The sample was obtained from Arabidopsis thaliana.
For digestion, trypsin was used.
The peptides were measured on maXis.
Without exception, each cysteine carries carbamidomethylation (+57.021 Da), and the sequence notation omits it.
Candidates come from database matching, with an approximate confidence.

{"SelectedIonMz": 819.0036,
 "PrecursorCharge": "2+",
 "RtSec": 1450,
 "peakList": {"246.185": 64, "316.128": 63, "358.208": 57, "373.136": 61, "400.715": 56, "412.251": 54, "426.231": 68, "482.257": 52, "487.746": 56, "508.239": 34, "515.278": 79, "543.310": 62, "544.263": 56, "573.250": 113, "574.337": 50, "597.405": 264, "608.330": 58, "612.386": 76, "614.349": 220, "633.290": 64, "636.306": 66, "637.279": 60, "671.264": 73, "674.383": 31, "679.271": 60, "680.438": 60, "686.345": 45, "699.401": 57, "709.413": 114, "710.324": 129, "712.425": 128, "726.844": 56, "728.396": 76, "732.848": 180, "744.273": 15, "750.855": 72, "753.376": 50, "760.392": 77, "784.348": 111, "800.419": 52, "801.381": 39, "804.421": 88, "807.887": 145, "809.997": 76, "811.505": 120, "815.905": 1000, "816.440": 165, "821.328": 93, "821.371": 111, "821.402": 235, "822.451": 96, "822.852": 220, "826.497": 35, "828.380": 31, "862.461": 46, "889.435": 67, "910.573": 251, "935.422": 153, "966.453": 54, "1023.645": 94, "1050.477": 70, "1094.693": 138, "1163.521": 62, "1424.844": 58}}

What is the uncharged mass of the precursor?
Multiplying (m/z − 1.00728) by 2 gives a neutral mass of 1635.993 Da.

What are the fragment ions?
597.405 y5 | 712.425 y6 | 811.505 y7 | 910.573 y8 | 1023.645 y9 | 1094.693 y10 | 1424.844 y13 | 543.310 b5 | 614.349 b6 | 826.497 b8 | 709.413 b7-H2O | 809.997 p-H2O++ | 412.251 internal QAIV

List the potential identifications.
VLTTQAIVVDKPKPK (99%)

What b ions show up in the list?
b5, b6 and b8.

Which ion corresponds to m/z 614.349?
m/z 614.349 is b6: the first 6 residues (VLTTQA), charge 1+.

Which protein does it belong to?
Chaperonin 60 subunit alpha 1, chloroplastic (CPN60A1, P21238), residues 560 to 574 (not unique: other genes encoding it, 2).